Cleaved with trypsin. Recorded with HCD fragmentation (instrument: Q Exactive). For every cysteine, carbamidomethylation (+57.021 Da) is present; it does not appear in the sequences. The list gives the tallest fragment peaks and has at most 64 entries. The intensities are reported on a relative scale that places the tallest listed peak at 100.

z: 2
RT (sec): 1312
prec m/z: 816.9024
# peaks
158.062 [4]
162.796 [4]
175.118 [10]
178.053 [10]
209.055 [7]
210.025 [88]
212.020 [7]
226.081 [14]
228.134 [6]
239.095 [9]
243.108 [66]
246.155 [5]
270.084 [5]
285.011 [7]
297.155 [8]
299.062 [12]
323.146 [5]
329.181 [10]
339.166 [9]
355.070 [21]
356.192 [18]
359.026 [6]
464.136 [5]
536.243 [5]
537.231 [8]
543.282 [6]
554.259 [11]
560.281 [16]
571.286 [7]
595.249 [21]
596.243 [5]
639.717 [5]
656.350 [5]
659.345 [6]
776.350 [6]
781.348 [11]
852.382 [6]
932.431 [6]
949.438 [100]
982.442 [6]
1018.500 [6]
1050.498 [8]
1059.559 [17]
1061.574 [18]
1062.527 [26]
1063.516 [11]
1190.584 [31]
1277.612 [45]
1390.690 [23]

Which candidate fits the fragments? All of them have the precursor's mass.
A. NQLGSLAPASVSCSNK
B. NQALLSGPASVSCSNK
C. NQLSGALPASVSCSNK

C
Ion types: b and y; matched: 8 for A, 6 for B and 11 for C.

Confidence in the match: confident, 99%
Ion assignments: b2-NH3 = 226.081, b2 = 243.108, internal QLS = 329.181, b3-NH3 = 339.166, b3 = 356.192, b6-NH3 = 554.259, b6 = 571.286, y5 = 595.249, y7 = 781.348, y8 = 852.382, y9 = 949.438, y10 = 1062.527, y12 = 1190.584, y13 = 1277.612, y14 = 1390.690